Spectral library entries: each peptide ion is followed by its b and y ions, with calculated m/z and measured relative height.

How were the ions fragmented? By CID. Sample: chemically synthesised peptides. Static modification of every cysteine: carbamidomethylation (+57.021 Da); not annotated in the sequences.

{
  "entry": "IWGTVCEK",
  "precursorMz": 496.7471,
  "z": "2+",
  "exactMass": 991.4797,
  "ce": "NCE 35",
  "peakList": [[300.171, 350, "b2"], [357.192, 20, "b3"], [436.186, 20, "y3"], [440.205, 140, "y7²⁺"], [458.240, 20, "b4"], [535.254, 40, "y4"], [636.302, 40, "y5"], [693.324, 999, "y6"], [879.403, 90, "y7"]]
}

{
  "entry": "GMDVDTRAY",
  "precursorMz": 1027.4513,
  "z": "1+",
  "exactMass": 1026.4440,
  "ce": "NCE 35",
  "peakList": [[409.219, 20, "y3"], [510.267, 999, "y4"], [625.294, 20, "y5"], [724.362, 390, "y6"], [775.340, 130, "b7"], [839.389, 40, "y7"], [846.377, 70, "b8"]]
}

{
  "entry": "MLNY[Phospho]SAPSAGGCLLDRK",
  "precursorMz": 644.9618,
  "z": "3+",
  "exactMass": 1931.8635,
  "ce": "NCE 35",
  "peakList": [[245.132, 50, "b2"], [303.214, 60, "y2"], [359.175, 40, "b3"], [418.241, 10, "y3"], [431.234, 10, "y7²⁺"], [459.745, 20, "y8²⁺"], [495.263, 10, "y9²⁺"], [531.325, 50, "y4"], [587.306, 100, "y11²⁺"], [602.204, 90, "b4"], [622.824, 90, "y12²⁺"], [666.340, 220, "y13²⁺"], [760.274, 40, "b6"], [787.855, 220, "y14²⁺"], [804.440, 20, "y6"], [844.877, 999, "y15²⁺"], [893.886, 20, "b16²⁺"], [901.419, 170, "y16²⁺"], [918.483, 20, "y8"], [1173.604, 20, "y11"]]
}

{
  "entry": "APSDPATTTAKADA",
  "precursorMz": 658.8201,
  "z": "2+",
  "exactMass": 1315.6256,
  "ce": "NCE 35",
  "peakList": [[256.129, 30, "b3"], [276.119, 20, "y3"], [371.156, 500, "b4"], [404.214, 80, "y4"], [468.209, 30, "b5"], [473.746, 110, "y10²⁺"], [475.251, 60, "y5"], [521.264, 90, "b11²⁺"], [531.259, 20, "y11²⁺"], [539.246, 110, "b6"], [556.783, 210, "b12²⁺"], [574.775, 30, "y12²⁺"], [576.299, 100, "y6"], [614.296, 849, "b13²⁺"], [623.302, 320, "y13²⁺"], [640.294, 190, "b7"], [677.346, 110, "y7"], [741.341, 50, "b8"], [778.394, 120, "y8"], [842.389, 50, "b9"], [849.431, 70, "y9"], [913.426, 140, "b10"], [946.484, 999, "y10"], [1041.521, 90, "b11"], [1061.511, 90, "y11"], [1112.558, 30, "b12"], [1148.543, 150, "y12"]]
}